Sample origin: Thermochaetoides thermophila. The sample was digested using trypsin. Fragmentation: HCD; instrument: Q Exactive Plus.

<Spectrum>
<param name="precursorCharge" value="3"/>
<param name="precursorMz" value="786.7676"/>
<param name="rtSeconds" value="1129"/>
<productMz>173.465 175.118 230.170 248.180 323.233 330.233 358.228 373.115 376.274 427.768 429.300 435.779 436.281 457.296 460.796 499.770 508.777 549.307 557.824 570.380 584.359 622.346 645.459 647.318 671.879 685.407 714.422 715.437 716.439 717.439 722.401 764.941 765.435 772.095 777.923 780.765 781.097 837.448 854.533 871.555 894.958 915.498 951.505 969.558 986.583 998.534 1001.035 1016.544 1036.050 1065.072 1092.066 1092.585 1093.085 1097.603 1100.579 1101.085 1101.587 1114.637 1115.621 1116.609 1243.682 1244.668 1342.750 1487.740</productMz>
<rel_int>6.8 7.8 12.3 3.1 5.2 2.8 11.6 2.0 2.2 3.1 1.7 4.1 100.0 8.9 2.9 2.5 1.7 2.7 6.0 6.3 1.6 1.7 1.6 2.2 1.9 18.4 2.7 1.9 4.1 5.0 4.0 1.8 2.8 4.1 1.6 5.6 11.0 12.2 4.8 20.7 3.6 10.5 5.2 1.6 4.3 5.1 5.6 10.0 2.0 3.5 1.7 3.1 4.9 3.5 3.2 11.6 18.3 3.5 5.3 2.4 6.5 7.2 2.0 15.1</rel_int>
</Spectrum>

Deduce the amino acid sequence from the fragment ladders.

The precursor is at m/z 786.7676, its charge is 3+, and its neutral mass is 2357.281 Da.

Take water plus a proton (19.018) as the start and read the y series from the C-terminus:
y1 175.118: +156.100 = R
y3 645.459: +470.341 = a gap consistent with K(+229.16) + L/I
y5 871.555: +226.096 = a gap consistent with E + P
y6 986.583: +115.028 = D
y7 1114.637: +128.054 = Q
y8 1243.682: +129.045 = E
y9 1342.750: +99.068 = V
Between the last y ion and the whole peptide (MH+): 1015.54 = unidentified residues

The b series is read from the N-terminus and starts from a proton (1.007):
b1 358.228: +357.221 = Q with the terminal +229.16
b2 457.296: +99.068 = V
b3 570.380: +113.084 = L/I
b4 685.407: +115.027 = D
b6 915.498: +230.091 = a gap consistent with E + T, or M + V
b7 1016.544: +101.046 = T
b8 1115.621: +99.077 = V
b 1487.740: +372.119 = unidentified residues

Partial sequence: (+229.16)-QVLD[230.091 Da]TVEQD[226.096 Da][470.341 Da]R. L = Leu or Ile.

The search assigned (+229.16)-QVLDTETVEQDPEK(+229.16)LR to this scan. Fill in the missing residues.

TE weighs 230.090, for the gap of 230.091.
PE weighs 226.095, for the gap of 226.096.
K(+229.16)L weighs 470.342, for the gap of 470.341.
Whole peptide: calculated 2357.284 Da, measured 2357.281.

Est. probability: 0.99
Fragment assignments: 175.118 y1; 645.459 y3; 323.233 y3++; 871.555 y5; 436.281 y5++; 986.583 y6; 1114.637 y7; 557.824 y7++; 1243.682 y8; 622.346 y8++; 1342.750 y9; 671.879 y9++; 722.401 y10++; 837.448 y12++; 894.958 y13++; 951.505 y14++; 1001.035 y15++; 358.228 b1; 457.296 b2; 570.380 b3; 685.407 b4; 915.498 b6; 1016.544 b7; 1115.621 b8; 1487.740 b11; 1036.050 b14++; 1092.585 b15++; 854.533 y5-NH3; 427.768 y5-NH3++; 969.558 y6-NH3; 549.307 y7-NH3++; 777.923 y11-H2O++; 998.534 b7-H2O; 1097.603 b8-H2O; 330.233 a1; 429.300 a2; 780.765 p-H2O+++; 781.097 p-NH3+++; 584.359 int. PEK(+229.16); 230.170 cleaved tag; 1093.085 b15++ M+1